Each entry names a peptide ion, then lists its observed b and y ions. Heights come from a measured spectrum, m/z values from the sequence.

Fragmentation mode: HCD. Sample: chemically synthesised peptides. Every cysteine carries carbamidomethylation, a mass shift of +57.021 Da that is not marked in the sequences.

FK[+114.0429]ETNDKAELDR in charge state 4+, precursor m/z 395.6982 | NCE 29
175.119 : 42 <y1>
195.610 : 3 <b2(2+)>
202.119 : 2 <y3(2+)>
290.146 : 31 <y2>
302.158 : 2 <y5(2+)>
366.206 : 25 <y6(2+)>
390.214 : 5 <b2>
403.230 : 46 <y3>
423.719 : 23 <y7(2+)>
478.239 : 2 <y11(3+)>
480.741 : 27 <y8(2+)>
519.256 : 8 <b3>
531.265 : 23 <y9(2+)>
532.273 : 55 <y4>
595.786 : 29 <y10(2+)>
603.310 : 100 <y5>
620.304 : 3 <b4>
731.405 : 20 <y6>
846.432 : 10 <y7>
960.474 : 5 <y8>
1061.522 : 3 <y9>

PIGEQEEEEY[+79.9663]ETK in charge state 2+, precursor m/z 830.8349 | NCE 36
147.113 : 62 <y1>
211.144 : 75 <b2>
248.160 : 74 <y2>
268.166 : 54 <b3>
397.208 : 53 <b4>
525.267 : 15 <b5>
620.233 : 100 <y4>
654.309 : 21 <b6>
749.275 : 48 <y5>
878.318 : 17 <y6>
1136.403 : 34 <y8>
1450.526 : 77 <y11>

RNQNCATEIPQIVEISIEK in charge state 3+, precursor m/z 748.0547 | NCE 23
147.113 : 2 <y1>
276.155 : 2 <y2>
337.145 : 2 <b5(2+)>
372.664 : 2 <b6(2+)>
389.239 : 1 <y3>
423.188 : 5 <b7(2+)>
476.271 : 5 <y4>
487.709 : 19 <b8(2+)>
544.251 : 15 <b9(2+)>
578.335 : 100 <y10(2+)>
589.356 : 3 <y5>
592.777 : 1 <b10(2+)>
634.877 : 6 <y11(2+)>
656.807 : 4 <b11(2+)>
673.283 : 2 <b5>
713.349 : 6 <b12(2+)>
718.398 : 7 <y6>
744.321 : 6 <b6>
762.883 : 2 <b13(2+)>
817.467 : 15 <y7>
845.368 : 4 <b7>
930.551 : 9 <y8>
974.411 : 47 <b8>
1058.609 : 4 <y9>
1087.495 : 54 <b9>
1155.662 : 76 <y10>
1268.746 : 2 <y11>
1397.789 : 1 <y12>

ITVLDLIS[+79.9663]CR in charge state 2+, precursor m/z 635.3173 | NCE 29
175.119 : 26 <y1>
215.139 : 100 <b2>
314.207 : 42 <b3>
335.150 : 37 <y2>
502.148 : 31 <y3>
728.316 : 28 <y5>
843.343 : 81 <y6>
956.427 : 92 <y7>
1055.495 : 35 <y8>
1156.543 : 24 <y9>

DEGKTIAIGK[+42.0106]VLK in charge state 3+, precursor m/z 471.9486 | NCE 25
147.113 : 7 <y1>
245.077 : 15 <b2>
260.197 : 6 <y2>
293.700 : 5 <y5(2+)>
350.242 : 20 <y6(2+)>
358.185 : 4 <b7(2+)>
359.265 : 4 <y3>
385.760 : 2 <y7(2+)>
430.193 : 3 <b4>
528.290 : 1 <b10(2+)>
529.371 : 6 <y4>
531.241 : 4 <b5>
585.384 : 34 <y11(2+)>
586.392 : 100 <y5>
644.325 : 12 <b6>
649.906 : 5 <y12(2+)>
699.476 : 36 <y6>
715.362 : 53 <b7>
770.513 : 18 <y7>
828.446 : 3 <b8>
883.598 : 1 <y8>
984.645 : 4 <y9>

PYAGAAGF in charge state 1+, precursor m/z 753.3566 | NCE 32
166.086 : 12 <y1>
223.108 : 16 <y2>
261.123 : 100 <b2>
294.145 : 22 <y3>
332.160 : 80 <b3>
365.182 : 5 <y4>
389.182 : 92 <b4>
422.203 : 8 <y5>
460.219 : 86 <b5>
493.241 : 13 <y6>
531.256 : 46 <b6>
588.278 : 11 <b7>
656.304 : 5 <y7>

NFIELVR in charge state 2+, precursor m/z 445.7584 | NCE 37
175.119 : 52 <y1>
262.119 : 14 <b2>
274.187 : 15 <y2>
375.203 : 5 <b3>
387.271 : 44 <y3>
516.314 : 100 <y4>
629.398 : 88 <y5>
776.466 : 6 <y6>

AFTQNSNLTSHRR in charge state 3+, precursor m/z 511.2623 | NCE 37
175.119 : 22 <y1>
219.113 : 16 <b2>
278.159 : 1 <y4(2+)>
320.160 : 2 <b3>
328.683 : 4 <y5(2+)>
331.220 : 1 <y2>
385.225 : 3 <y6(2+)>
442.246 : 6 <y7(2+)>
468.279 : 2 <y3>
485.762 : 20 <y8(2+)>
542.784 : 55 <y9(2+)>
555.311 : 2 <y4>
606.813 : 39 <y10(2+)>
656.359 : 3 <y5>
657.337 : 100 <y11(2+)>
730.871 : 7 <y12(2+)>